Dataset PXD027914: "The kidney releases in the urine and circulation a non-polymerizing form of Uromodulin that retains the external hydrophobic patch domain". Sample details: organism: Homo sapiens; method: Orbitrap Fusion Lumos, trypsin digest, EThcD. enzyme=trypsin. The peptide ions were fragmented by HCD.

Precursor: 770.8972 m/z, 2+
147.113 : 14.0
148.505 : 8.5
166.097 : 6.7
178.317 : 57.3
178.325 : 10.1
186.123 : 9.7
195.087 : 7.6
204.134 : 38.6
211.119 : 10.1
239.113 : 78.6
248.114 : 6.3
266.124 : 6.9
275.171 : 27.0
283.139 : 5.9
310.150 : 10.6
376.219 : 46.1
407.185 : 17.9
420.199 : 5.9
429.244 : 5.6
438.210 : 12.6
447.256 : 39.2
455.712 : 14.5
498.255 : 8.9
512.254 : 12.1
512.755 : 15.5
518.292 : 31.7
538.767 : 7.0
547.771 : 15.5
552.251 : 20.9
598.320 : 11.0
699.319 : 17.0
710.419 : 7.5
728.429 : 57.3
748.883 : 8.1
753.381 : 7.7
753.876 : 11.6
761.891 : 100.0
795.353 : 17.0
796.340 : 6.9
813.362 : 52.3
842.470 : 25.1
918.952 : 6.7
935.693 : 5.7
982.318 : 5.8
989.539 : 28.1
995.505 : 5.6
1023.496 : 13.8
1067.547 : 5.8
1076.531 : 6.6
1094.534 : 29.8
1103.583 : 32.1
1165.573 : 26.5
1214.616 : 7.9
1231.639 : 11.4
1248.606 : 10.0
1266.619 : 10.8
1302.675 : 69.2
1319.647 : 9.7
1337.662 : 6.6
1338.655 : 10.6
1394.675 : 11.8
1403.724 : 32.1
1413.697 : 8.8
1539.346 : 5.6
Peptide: HTAQNFNPLAATAGK 99%
Calculated mass: 1539.7794 Da
Precursor error: +0.3 ppm
Share of listed intensity explained: 84%
Bond coverage: 14 of 14
Stretches of unproven order: none
Fragment ions: 147.113 = y1+, 204.134 = y2+, 275.171 = y3+, 376.219 = y4+, 447.256 = y5+, 518.292 = y6+, 728.429 = y8+, 842.470 = y9+, 989.539 = y10+, 1103.583 = y11+, 1231.639 = y12+, 1302.675 = y13+, 1403.724 = y14+, 239.113 = b2+, 310.150 = b3+, 438.210 = b4+, 552.251 = b5+, 699.319 = b6+, 813.362 = b7+, 407.185 = b7++, 455.712 = b8++, 1023.496 = b9+, 512.254 = b9++, 1094.534 = b10+, 547.771 = b10++, 1165.573 = b11+, 1266.619 = b12+, 1337.662 = b13+, 1394.675 = b14+, 186.123 = y2-H2O+, 429.244 = y5-H2O+, 710.419 = y8-H2O+, 1214.616 = y12-NH3+, 420.199 = b4-H2O+, 795.353 = b7-H2O+, 796.340 = b7-NH3+, 1076.531 = b10-H2O+, 538.767 = b10-H2O++, 1248.606 = b12-H2O+, 1319.647 = b13-H2O+, 211.119 = a2+, 995.505 = a9+, 761.891 = p-H2O++, 512.755 = b9++ 13C, 1338.655 = b13+ 13C